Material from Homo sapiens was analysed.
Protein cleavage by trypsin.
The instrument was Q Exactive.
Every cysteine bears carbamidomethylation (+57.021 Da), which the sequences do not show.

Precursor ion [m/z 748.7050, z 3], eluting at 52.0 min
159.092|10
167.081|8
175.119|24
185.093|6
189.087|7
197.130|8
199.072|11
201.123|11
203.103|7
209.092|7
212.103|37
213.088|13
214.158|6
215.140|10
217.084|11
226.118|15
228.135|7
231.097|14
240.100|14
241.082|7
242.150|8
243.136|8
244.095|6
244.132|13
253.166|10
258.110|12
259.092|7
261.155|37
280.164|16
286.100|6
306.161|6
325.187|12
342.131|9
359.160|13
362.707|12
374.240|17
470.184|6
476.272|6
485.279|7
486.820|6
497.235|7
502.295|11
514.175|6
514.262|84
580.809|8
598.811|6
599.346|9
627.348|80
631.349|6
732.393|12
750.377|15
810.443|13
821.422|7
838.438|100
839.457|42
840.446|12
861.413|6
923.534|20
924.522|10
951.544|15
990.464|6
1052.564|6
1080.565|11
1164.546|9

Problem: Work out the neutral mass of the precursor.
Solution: 2243.093 Da, where the mass equals 3 times (m/z − 1.00728).

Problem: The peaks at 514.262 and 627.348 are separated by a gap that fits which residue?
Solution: For a gap of 113.086, the match is leucine or isoleucine (L/I), with residue mass 113.084.

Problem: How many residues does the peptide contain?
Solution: 19 residues long.

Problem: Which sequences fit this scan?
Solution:
1. IREDLPNLESSEETEQINK, 0.99

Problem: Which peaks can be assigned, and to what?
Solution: [(189.087, "ES-28 internal"), (199.072, "ES-18 internal"), (203.103, "ET-28 internal"), (212.103, "PN internal"), (213.088, "ET-18 internal"), (214.158, "QI-28 internal"), (217.084, "ES internal"), (228.135, "NL internal"), (231.097, "ET internal"), (240.100, "EQ-18 internal"), (241.082, "EE-18 internal"), (242.150, "QI internal"), (243.136, "y4-17^2+"), (244.132, "y2-17"), (253.166, "b2-17"), (258.110, "EQ internal"), (259.092, "EE internal"), (261.155, "y2"), (325.187, "LPN internal"), (359.160, "TEQ internal"), (362.707, "b6^2+"), (374.240, "y3"), (476.272, "b8^2+"), (485.279, "y4-17"), (497.235, "b4-17"), (502.295, "y4"), (514.262, "b4"), (627.348, "b5"), (631.349, "y5"), (732.393, "y6"), (810.443, "a7"), (821.422, "b7-17"), (838.438, "b7"), (923.534, "a8"), (951.544, "b8"), (990.464, "y8"), (1080.565, "b9"), (1164.546, "y10")]

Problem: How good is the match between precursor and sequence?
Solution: Taking 748.7045 as the calculated m/z, the error equals +0.6 ppm.

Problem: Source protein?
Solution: Vacuolar protein sorting-associated protein 35 (VPS35, Q96QK1), residues 750 to 768.

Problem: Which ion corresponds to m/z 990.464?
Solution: m/z 990.464 corresponds to y8, i.e. the last 8 residues (EETEQINK), charge 1+.